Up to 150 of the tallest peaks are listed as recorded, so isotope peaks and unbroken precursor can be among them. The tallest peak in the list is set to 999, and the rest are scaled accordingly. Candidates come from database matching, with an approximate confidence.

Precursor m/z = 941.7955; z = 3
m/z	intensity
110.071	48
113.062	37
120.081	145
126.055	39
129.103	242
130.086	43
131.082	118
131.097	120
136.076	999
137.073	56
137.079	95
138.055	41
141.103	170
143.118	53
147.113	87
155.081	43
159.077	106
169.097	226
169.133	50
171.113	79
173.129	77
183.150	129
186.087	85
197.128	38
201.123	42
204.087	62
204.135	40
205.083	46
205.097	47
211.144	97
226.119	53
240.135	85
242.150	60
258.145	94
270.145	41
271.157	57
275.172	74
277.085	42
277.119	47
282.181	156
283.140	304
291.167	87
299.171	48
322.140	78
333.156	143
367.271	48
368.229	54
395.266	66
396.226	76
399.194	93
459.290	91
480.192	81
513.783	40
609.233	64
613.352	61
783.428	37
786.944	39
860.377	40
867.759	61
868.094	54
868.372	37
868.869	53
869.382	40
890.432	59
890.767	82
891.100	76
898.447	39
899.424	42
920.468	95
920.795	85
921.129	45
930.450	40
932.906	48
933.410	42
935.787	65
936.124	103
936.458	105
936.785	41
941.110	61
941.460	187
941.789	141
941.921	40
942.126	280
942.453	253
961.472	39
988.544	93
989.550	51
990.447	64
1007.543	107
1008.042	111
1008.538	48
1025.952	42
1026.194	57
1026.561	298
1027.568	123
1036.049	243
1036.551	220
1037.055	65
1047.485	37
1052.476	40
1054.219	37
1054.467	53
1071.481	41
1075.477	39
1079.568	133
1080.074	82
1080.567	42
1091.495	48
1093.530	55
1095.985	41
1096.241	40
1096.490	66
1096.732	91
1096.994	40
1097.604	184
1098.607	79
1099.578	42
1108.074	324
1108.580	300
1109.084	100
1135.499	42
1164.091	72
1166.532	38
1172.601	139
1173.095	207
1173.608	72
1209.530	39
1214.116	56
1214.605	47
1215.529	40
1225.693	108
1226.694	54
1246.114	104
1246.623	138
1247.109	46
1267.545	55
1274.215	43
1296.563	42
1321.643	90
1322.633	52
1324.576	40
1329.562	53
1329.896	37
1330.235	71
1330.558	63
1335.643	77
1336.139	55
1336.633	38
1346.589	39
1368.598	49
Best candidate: FGQM[Oxidation]EGSGPSEQSFIKAPENINALQK 99%
Modifications: oxidation on M4
Share of listed intensity explained: 45%
Precursor neutral mass: 2822.365 Da
Fragment annotation: 120.08 is imm F; 129.10 is y1-H2O; 130.09 is y1-NH3; 147.11 is y1; 205.10 is b2; 258.15 is y2-NH3; 275.17 is y2; 299.17 is int. INA; 333.16 is b3; 459.29 is y4; 480.19 is b4; 513.78 is y9^2; 609.23 is b5; 613.35 is y11^2; 786.94 is y14^2; 920.47 is parent-CH4SO^3; 920.80 is parent-CH4SO^3 M+1; 921.13 is parent-CH4SO^3 M+2; 935.79 is parent-H2O^3; 936.12 is parent-H2O^3 M+1; 936.46 is parent-H2O^3 M+2; 936.79 is parent-H2O^3 M+3; 941.79 is parent^3; 942.13 is parent^3 M+1; 942.45 is parent^3 M+2; 1007.54 is y18^2; 1008.04 is y18^2 M+1; 1008.54 is y18^2 M+2; 1026.56 is y9; 1027.57 is y9 M+1; 1036.05 is y19^2; 1036.55 is y19^2 M+1; 1037.06 is y19^2 M+2; 1079.57 is y20^2; 1080.07 is y20^2 M+1; 1080.57 is y20^2 M+2; 1097.60 is y10; 1098.61 is y10 M+1; 1108.07 is y21^2; 1108.58 is y21^2 M+1; 1109.08 is y21^2 M+2; 1164.09 is y22-NH3^2; 1172.60 is y22^2; 1173.10 is y22^2 M+1; 1173.61 is y22^2 M+2; 1214.12 is y23-CH4SO^2; 1214.61 is y23-CH4SO^2 M+1; 1225.69 is y11; 1226.69 is y11 M+1; 1246.11 is y23^2; 1246.62 is y23^2 M+1; 1247.11 is y23^2 M+2

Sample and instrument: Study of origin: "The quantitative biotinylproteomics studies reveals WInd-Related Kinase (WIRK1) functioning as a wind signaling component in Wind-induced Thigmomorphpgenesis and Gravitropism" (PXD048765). Sample origin: Arabidopsis thaliana. Recorded for this sample: material: aerial parts; treatment: wind 4 m/s for 5 min; genotype: MKK1-TurboID transgenic. For these measurements the instrument was Orbitrap Fusion Lumos.